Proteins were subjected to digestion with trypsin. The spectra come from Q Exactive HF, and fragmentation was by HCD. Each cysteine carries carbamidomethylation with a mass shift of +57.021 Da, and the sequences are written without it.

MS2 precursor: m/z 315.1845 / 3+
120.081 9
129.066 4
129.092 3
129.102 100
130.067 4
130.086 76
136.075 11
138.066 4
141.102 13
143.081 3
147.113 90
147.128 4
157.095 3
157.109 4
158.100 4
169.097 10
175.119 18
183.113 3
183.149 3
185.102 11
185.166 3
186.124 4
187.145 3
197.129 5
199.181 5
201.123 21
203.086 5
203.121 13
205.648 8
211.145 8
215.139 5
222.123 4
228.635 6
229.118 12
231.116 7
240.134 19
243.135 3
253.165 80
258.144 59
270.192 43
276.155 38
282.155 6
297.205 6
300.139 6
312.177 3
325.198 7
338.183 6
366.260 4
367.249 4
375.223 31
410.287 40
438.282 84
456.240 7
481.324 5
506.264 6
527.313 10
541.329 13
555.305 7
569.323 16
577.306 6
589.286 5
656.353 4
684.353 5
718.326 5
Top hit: IRPAMVEK (99%)
Calculated mass: 942.5321 Da; Precursor mass error: -0.4 ppm; Intensity explained: 80%; Bonds covered: 6 of 7; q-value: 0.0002; Observed mass: 942.532 Da; Stretches of unproven order: I1-R2
Identified fragments: y1-H2O at 129.10 | y2-NH3^2 at 130.07 | y1-NH3 at 130.09 | internal PA-CO at 141.10 | y1 at 147.11 | internal PA at 169.10 | b3-H2O^2 at 175.12 | internal VE-CO at 201.12 | internal AM at 203.09 | internal MV-CO at 203.12 | internal VE at 229.12 | internal MV at 231.12 | b2-NH3 at 253.17 | y2-H2O at 258.14 | b2 at 270.19 | y2 at 276.16 | internal PAM at 300.14 | internal RPA at 325.20 | b3 at 367.25 | y3 at 375.22 | a4 at 410.29 | b4 at 438.28 | internal RPAM at 456.24 | y4 at 506.26 | a5 at 541.33 | b5 at 569.32 | y5 at 577.31